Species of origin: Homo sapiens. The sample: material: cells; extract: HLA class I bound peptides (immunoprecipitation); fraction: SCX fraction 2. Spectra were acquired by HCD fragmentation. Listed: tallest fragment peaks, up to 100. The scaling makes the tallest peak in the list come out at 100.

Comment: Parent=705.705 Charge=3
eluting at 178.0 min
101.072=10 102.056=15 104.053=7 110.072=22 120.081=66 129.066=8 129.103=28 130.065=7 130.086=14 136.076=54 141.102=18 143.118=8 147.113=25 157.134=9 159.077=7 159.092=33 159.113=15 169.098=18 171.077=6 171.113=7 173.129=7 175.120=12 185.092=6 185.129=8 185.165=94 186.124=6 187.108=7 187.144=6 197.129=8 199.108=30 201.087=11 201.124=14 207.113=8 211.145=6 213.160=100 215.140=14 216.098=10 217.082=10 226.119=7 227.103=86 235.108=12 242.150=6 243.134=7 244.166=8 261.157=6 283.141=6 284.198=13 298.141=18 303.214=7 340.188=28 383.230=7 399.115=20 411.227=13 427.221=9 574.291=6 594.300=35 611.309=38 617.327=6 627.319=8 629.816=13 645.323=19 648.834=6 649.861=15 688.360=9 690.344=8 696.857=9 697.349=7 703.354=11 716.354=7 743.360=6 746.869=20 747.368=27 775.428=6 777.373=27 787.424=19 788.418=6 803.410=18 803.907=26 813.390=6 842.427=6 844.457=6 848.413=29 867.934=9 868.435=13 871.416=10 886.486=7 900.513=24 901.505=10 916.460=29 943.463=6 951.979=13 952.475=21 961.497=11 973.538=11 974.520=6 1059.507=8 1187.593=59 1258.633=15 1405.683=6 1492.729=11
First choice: VLAPQ[Deamidated]ISFAPEIASEEERK [high]
Modifications: deamidation on Q5 | Share of listed intensity explained: 54% | Bonds covered: 14 of 18 | From protein: Ribosyldihydronicotinamide dehydrogenase [quinone] (NQO2, P16083) | Position in protein: 184-202 | Taxon: Homo sapiens | Residues whose order the peaks leave open: V1-L2, P10-E11
Fragment assignments:
147.113 → y1
303.214 → y2
690.344 → y5
777.373 → y6
848.413 → y7
961.497 → y8
1187.593 → y10
594.300 → y10++
1258.633 → y11
629.816 → y11++
703.354 → y12++
1492.729 → y13
746.869 → y13++
803.410 → y14++
867.934 → y15++
916.460 → y16++
611.309 → y16+++
951.979 → y17++
213.160 → b2
284.198 → b3
129.103 → y1-H2O
130.086 → y1-NH3
943.463 → y17-NH3++
185.165 → a2
298.141 → APQ[Deamidated] internal
340.188 → PQ[Deamidated]I internal
411.227 → LAPQ[Deamidated] internal
427.221 → PQ[Deamidated]IS internal
574.291 → PQ[Deamidated]ISF internal
645.323 → PQ[Deamidated]ISFA internal
102.056 → imm. E
120.081 → imm. F
747.368 → y13++ isotope
803.907 → y14++ isotope
868.435 → y15++ isotope
952.475 → y17++ isotope